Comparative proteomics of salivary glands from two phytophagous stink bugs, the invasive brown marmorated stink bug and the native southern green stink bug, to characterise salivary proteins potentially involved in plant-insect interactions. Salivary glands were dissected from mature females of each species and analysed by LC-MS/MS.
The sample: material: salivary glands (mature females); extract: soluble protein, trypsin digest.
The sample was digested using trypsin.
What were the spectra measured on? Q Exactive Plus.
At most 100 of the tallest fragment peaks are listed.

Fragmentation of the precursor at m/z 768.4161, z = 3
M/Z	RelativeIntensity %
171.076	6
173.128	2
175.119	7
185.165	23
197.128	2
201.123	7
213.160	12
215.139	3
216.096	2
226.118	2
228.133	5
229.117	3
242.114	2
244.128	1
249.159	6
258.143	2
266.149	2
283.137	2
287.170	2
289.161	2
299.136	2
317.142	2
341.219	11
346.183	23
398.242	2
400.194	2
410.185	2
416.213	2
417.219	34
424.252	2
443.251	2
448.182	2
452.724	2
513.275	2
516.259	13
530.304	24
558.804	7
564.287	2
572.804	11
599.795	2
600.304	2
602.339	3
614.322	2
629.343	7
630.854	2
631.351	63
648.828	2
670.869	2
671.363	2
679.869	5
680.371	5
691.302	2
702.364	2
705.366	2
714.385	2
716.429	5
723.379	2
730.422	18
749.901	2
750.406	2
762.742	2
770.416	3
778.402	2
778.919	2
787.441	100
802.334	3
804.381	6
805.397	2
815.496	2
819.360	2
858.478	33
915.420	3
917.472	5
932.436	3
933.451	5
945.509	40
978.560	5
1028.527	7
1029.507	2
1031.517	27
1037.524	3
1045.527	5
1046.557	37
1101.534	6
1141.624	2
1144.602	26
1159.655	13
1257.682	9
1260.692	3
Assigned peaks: y8 at 787.44, y6 at 631.35, y10 at 945.51, y11 at 1046.56, y4 at 417.22, y9 at 858.48, b9 at 1031.52, b10 at 1144.60, y5 at 530.30, y3 at 346.18, a2 at 185.17, y7 at 730.42, y12 at 1159.66, b9(2+) at 516.26, b2 at 213.16, b3 at 341.22, b10(2+) at 572.80, b11 at 1257.68, y1 at 175.12, internal VT at 201.12, b11(2+) at 629.34, internal VQ at 228.13, b12(2+) 13C at 680.37, b12(2+) at 679.87, b7-H2O at 770.42, internal LT at 215.14, y20-NH3(2+) at 1037.52, internal DI at 229.12, precursor-NH3(3+) at 762.74, y2 at 289.16, b15-H2O(2+) at 778.40, internal SAG at 216.10, internal DILT at 443.25, b12-H2O(2+) at 670.87, internal QGFD at 448.18, b13-H2O(2+) at 714.39, b14-H2O(2+) 13C at 750.41, b12-NH3(2+) at 671.36, y6-NH3 at 614.32, y4-NH3 at 400.19, b14-H2O(2+) at 749.90, y12-H2O at 1141.62, b13(2+) at 723.38, internal LT-H2O at 197.13, b10-NH3(2+) at 564.29, internal VT-CO at 173.13, y5-NH3 at 513.28, internal TSAG at 317.14, internal GVT at 258.14, b4 at 398.24, internal DK at 244.13
Best match: LVQGFDKQDILTSAGVTLAGNR
Conf.: high, 99%
Lower-ranked matches: n/a
Modifications: none; Monoisotopic mass: 2302.2281 Da; Intensity explained: 84%; Cleavages seen: 16 of 21; Observed mass: 2302.226 Da